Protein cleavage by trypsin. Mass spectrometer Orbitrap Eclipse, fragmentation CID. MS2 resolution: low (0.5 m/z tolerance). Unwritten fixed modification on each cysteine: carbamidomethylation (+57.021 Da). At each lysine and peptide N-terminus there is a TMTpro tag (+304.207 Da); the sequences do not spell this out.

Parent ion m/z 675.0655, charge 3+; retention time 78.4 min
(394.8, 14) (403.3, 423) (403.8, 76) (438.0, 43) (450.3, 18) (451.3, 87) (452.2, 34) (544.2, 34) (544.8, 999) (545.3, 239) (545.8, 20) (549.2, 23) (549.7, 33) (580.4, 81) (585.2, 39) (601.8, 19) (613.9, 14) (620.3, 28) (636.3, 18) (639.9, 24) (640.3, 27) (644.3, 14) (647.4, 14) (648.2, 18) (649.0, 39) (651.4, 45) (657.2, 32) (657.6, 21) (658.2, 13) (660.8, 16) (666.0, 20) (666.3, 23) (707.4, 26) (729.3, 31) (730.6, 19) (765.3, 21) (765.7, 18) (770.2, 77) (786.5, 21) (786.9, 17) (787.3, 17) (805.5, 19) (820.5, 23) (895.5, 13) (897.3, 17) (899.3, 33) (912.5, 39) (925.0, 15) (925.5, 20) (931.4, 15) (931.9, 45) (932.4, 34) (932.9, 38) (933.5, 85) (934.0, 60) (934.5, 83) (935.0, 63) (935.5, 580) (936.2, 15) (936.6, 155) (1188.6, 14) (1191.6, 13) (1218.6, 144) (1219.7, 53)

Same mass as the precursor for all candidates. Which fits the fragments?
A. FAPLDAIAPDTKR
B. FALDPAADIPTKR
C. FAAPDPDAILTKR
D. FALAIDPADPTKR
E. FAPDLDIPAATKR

Result: D, FALAIDPADPTKR. In terms of matched b and y ions, the counts are 4 for A, 7 for B, 4 for C, 11 for D and 4 for E.

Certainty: confident, 99%
Peaks accounted for: 403.3 y4++ | 544.8 y7++ | 786.5 y12++ | 707.4 b4+ | 820.5 b5+ | 935.5 b6+ | 1218.6 b9+ | 1219.7 b9+ isotope